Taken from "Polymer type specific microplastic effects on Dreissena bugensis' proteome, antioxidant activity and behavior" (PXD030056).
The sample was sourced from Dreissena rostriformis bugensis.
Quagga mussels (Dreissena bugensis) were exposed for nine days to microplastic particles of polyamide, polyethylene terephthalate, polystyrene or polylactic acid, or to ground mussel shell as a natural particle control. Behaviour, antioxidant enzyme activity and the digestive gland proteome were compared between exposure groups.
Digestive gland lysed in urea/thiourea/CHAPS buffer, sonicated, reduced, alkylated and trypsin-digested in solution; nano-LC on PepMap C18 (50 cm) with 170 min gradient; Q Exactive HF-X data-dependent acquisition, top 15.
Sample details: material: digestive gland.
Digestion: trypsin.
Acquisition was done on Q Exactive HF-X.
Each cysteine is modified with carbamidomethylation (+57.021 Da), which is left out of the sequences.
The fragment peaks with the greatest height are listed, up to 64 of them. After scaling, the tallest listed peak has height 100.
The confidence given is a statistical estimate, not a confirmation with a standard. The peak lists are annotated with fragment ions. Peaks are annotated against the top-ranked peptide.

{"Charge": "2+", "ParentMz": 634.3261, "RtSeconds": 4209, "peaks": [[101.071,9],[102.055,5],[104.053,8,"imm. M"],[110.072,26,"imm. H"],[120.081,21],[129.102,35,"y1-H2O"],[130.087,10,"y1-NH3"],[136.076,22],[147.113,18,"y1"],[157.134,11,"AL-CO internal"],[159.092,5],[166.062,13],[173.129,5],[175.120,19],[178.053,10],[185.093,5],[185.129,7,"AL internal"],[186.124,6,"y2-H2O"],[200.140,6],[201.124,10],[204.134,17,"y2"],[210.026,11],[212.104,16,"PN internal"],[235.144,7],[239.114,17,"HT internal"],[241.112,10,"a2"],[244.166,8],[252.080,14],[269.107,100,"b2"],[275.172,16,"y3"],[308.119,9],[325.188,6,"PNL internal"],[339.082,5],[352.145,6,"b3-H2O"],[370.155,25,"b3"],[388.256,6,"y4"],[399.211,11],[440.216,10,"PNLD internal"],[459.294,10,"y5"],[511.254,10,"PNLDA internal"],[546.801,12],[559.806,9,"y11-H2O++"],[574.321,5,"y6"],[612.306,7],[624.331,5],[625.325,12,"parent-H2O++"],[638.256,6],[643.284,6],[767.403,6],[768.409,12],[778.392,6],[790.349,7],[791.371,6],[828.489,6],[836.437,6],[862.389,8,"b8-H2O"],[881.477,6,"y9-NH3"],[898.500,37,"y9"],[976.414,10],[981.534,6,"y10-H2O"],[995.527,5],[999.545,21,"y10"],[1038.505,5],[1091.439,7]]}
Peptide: MHTPNLDALAGK
Match confidence: 99%
PTMs: none; Theoretical neutral mass: 1266.6391 Da; Precursor error: -1.1 ppm; Explained intensity: 60%; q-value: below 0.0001